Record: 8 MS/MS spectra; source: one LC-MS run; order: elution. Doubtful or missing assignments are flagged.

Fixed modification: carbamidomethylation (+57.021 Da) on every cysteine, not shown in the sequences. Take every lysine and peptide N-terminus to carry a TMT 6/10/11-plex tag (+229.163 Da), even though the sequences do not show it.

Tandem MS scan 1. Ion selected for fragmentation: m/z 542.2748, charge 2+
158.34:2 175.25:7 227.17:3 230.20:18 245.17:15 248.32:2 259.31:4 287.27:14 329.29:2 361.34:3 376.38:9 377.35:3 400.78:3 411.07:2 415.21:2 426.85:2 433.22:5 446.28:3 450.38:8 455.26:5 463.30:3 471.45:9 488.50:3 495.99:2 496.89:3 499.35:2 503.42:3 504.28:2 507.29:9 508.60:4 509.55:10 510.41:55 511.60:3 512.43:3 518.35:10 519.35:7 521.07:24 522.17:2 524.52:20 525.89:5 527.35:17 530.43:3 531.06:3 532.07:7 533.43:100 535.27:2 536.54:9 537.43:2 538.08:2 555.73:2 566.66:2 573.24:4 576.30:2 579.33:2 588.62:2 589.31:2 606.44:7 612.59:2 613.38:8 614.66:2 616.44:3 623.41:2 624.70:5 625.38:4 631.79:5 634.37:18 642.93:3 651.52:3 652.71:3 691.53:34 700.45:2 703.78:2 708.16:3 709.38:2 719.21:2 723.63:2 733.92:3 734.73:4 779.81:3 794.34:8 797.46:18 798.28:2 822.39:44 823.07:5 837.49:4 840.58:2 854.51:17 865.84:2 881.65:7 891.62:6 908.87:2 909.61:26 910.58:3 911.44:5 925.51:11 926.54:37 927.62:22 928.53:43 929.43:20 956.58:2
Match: GPSYGMSR, probability 0.90
Ions assigned: 175.25: y1, 245.17: y2-17, 259.31: a1, 287.27: b1, 376.38: y3-17, 450.38: y4, 471.45: b3, 533.43: p-18(2+), 613.38: y5, 616.44: b4-18, 634.37: b4, 691.53: b5, 797.46: y7, 798.28: y7 13C, 822.39: b6, 909.61: b7, 910.58: b7 13C

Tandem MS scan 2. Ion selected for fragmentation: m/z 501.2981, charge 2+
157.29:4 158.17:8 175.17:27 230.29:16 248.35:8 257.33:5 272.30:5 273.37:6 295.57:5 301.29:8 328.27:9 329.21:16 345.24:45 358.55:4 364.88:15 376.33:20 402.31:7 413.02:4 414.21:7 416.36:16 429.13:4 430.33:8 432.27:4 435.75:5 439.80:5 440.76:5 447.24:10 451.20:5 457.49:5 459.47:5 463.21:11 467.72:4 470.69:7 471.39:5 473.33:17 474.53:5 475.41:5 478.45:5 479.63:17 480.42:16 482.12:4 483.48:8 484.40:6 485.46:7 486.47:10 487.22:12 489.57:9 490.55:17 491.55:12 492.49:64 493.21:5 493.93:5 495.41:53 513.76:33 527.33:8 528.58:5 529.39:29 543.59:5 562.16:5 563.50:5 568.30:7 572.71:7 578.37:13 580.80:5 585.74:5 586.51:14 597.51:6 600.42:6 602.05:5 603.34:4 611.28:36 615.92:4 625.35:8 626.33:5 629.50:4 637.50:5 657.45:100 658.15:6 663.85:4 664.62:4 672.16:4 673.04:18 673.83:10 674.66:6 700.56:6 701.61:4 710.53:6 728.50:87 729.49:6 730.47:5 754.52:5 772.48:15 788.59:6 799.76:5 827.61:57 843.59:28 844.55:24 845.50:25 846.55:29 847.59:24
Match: DALQAVR, probability 0.98
Ions assigned: 158.17: y1-17, 175.17: y1, 328.27: y3-17, 345.24: y3 or b1, 416.36: b2, 473.33: y4, 474.53: y4 13C, 492.49: p-18(2+), 529.39: b3, 586.51: y5, 657.45: y6, 710.53: b5-18, 728.50: b5, 729.49: b5 13C, 827.61: b6

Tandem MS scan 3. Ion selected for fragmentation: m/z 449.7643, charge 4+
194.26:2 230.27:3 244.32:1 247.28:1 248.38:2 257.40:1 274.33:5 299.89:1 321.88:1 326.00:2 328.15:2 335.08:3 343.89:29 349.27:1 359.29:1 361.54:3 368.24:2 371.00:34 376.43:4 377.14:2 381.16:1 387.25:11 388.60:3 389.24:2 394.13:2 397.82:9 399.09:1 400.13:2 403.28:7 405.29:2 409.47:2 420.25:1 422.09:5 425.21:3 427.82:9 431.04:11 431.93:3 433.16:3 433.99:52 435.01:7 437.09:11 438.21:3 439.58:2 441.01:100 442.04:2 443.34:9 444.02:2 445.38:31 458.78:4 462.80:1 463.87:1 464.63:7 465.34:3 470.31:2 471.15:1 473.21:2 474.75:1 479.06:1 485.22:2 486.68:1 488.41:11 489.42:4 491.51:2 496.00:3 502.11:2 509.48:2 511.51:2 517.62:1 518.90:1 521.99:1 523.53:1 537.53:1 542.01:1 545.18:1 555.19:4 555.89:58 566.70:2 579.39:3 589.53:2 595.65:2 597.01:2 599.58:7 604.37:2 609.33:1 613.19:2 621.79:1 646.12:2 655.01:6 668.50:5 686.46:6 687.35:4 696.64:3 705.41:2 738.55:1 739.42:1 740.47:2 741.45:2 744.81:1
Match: unassigned

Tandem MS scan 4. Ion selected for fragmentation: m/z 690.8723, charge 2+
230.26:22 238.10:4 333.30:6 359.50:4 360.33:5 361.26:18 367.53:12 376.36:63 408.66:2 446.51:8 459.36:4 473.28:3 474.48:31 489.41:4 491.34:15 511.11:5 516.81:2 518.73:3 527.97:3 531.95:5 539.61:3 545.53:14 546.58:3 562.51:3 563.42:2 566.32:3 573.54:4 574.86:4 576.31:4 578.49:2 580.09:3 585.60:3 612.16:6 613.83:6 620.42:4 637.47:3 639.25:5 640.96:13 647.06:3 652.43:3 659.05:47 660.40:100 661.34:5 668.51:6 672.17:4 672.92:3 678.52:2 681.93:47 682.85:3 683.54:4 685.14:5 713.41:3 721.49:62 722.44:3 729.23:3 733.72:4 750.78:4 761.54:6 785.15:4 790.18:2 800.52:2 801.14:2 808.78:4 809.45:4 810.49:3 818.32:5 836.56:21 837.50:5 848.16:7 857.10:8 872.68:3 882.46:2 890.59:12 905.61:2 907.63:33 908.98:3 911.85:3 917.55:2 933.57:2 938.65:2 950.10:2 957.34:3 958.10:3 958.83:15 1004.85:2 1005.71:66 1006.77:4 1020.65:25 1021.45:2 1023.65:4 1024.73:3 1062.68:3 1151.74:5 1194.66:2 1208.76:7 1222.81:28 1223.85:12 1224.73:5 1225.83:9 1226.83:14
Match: MLADTEDK, probability 0.99
Ions assigned: 333.30: a1, 361.26: b1, 376.36: y1, 446.51: a2, 474.48: b2, 491.34: y2, 545.53: b3, 546.58: b3 13C, 620.42: y3, 660.40: b4, 661.34: b4 13C, 681.93: p-18(2+), 721.49: y4, 722.44: y4 13C, 761.54: b5, 836.56: y5, 837.50: y5 13C, 890.59: b6, 907.63: y6, 1005.71: b7, 1006.77: b7 13C, 1020.65: y7

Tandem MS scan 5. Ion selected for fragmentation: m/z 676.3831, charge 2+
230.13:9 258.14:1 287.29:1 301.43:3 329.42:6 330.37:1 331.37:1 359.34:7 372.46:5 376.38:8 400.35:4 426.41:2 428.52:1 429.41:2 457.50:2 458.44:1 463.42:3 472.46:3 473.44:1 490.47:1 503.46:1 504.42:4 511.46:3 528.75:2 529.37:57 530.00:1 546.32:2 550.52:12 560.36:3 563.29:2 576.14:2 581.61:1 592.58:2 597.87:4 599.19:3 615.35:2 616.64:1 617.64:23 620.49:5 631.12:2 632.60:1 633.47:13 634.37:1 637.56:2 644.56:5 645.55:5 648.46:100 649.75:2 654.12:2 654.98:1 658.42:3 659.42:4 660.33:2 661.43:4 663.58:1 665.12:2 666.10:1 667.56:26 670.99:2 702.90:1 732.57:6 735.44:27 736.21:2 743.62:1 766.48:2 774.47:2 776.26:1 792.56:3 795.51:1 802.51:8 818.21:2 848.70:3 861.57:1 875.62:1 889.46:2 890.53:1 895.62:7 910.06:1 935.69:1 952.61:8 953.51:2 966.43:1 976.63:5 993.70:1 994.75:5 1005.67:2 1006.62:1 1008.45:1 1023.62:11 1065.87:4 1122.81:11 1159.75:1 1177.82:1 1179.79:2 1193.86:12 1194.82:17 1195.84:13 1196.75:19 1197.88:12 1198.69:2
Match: GLCLESSK, probability 0.90
Ions assigned: 359.34: y1-17, 372.46: a2, 376.38: y1, 400.35: b2, 463.42: y2, 550.52: y3, 560.36: b3, 661.43: y4-18, 667.56: p-18(2+), 792.56: y5, 802.51: b5, 889.46: b6, 890.53: b6 13C, 952.61: y6, 953.51: y6 13C, 976.63: b7

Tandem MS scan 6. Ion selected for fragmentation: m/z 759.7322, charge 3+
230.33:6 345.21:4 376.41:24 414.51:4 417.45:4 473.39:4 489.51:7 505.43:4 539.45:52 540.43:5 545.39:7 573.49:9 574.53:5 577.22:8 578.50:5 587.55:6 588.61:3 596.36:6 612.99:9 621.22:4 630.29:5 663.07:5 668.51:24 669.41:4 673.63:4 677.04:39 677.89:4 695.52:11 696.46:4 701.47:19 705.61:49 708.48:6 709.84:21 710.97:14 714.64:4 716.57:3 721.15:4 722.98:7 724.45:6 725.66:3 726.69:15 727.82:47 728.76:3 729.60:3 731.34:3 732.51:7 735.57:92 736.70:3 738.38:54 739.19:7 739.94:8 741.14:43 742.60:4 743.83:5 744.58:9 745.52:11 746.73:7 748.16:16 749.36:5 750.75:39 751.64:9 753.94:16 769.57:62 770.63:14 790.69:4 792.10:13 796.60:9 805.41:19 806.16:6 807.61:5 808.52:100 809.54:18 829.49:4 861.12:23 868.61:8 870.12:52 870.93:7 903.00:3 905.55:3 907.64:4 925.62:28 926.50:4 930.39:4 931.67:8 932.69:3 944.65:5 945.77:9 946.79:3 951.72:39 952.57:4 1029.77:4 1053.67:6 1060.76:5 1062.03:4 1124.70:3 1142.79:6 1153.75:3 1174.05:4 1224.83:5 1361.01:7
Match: HNDVIPTM(+15.99)AQGVTEYK, probability 0.99
Ions assigned: 376.41: y1, 539.45: y2, 540.43: y2 13C, 577.22: b8(2+), 596.36: b3, 612.99: b9(2+), 668.51: y3, 669.41: y3 13C, 677.04: b10(2+), 695.52: b4, 705.61: b11(2+), 726.69: y11-18(2+), 735.57: y11(2+), 753.94: p-18(3+), 769.57: y4, 770.63: y4 13C, 792.10: y12(2+), 796.60: b13-18(2+), 805.41: b13(2+), 808.52: b5, 809.54: b5 13C, 861.12: b14-18(2+), 868.61: y5, 870.12: b14(2+), 905.55: b6, 907.64: y6-18, 925.62: y6, 926.50: y6 13C, 951.72: b15(2+), 1053.67: y7, 1124.70: y8, 1153.75: b8, 1224.83: b9

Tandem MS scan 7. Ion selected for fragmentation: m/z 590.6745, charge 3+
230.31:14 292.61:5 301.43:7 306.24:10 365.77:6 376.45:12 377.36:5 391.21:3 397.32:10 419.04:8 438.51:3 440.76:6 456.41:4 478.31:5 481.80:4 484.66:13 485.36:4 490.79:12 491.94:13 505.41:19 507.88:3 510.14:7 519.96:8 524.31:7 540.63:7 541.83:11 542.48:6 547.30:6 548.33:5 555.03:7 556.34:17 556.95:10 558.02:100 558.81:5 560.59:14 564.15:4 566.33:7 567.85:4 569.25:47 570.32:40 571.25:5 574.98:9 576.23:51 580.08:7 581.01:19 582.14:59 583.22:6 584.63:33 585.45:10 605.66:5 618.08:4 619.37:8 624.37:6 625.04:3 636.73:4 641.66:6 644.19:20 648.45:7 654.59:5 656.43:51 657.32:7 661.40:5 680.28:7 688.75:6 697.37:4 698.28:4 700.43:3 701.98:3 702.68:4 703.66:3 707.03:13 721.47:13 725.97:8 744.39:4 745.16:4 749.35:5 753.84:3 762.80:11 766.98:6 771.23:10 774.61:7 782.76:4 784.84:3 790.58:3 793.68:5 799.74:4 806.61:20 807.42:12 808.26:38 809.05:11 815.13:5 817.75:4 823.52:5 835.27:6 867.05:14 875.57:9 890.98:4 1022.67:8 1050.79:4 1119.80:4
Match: no reliable match

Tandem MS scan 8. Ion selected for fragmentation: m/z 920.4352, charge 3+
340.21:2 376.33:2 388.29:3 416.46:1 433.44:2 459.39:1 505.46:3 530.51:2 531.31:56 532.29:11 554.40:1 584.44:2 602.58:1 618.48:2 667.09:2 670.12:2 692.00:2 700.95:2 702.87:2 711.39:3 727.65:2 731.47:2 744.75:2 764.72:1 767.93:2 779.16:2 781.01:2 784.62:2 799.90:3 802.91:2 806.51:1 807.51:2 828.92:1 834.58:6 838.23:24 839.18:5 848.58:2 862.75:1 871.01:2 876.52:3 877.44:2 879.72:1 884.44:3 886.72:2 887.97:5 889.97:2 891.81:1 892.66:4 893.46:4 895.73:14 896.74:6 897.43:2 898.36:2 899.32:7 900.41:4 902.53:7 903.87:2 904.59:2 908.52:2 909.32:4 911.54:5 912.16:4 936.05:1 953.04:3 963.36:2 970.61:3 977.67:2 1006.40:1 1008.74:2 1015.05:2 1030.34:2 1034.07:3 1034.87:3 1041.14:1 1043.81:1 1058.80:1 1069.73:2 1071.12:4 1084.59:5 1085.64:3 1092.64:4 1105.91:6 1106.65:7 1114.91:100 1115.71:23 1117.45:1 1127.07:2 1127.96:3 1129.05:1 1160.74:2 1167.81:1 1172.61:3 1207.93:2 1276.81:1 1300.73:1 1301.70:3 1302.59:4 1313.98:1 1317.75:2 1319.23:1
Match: none found

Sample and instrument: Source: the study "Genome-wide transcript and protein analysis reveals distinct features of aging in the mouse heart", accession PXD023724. Biological source: Mus musculus. Whole hearts lysed in SDS buffer, reduced/alkylated, methanol/chloroform precipitated, Lys-C/trypsin digested, TMT 10-plex labelled, basic reversed-phase fractionated into 24 fractions, LC-MS/MS on Orbitrap Fusion. Experimental condition: strain: Diversity Outbred; material: heart; mixed in run: 10 mice of ages 6, 12 and 18 months, both sexes. The digestion used trypsin. Fragmentation by CID; spectra measured on Orbitrap Fusion. Low-resolution MS/MS; allow 0.5 m/z on fragment masses.